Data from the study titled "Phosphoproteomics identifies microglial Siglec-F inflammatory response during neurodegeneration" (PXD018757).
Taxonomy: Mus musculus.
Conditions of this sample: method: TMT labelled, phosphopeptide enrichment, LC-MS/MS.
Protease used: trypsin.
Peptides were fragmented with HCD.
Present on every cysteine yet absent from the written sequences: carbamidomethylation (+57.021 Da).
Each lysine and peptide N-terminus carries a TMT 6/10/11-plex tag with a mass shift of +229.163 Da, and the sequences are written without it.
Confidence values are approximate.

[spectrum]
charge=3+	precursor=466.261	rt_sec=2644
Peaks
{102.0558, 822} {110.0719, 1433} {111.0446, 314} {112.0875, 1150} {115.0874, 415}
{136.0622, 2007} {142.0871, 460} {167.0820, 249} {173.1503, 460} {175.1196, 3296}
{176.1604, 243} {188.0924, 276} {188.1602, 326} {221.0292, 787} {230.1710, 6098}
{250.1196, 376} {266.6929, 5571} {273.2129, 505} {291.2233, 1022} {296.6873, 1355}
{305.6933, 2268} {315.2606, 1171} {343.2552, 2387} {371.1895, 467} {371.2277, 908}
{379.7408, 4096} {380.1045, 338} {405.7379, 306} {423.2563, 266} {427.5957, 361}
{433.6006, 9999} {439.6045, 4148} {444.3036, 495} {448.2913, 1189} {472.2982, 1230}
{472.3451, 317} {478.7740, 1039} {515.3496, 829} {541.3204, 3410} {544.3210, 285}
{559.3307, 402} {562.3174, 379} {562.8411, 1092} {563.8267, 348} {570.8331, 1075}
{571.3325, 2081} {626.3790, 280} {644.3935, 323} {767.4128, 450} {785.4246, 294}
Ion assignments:
- 433.6006: p-H3PO4+++
- 230.1710: intact tag
- 266.6929: y2++
- 379.7408: y4++
- 541.3204: b3-H3PO4
- 175.1196: y1
- 343.2552: b1
- 472.2982: b2
- 315.2606: a1
- 112.0875: R-NH3 immonium
- 562.8411: b6-H3PO4++
- 478.7740: y6-H3PO4++
- 371.2277: y4-NH3++
- 515.3496: y2-NH3
- 102.0558: E immonium
- 444.3036: a2
- 767.4128: b5-H3PO4
- 644.3935: y3-NH3
First choice: IES(+79.97)PEKR (confident)
Molecular formula: C52[13C]8H104N13[15N]2O20P; Calculated mass: 1395.7529 Da; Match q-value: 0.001; Protein: SLIT-ROBO Rho GTPase-activating protein 3 (Srgap3, Q812A2); Protein positions: 906-912; Order not shown by the fragments: P4-E5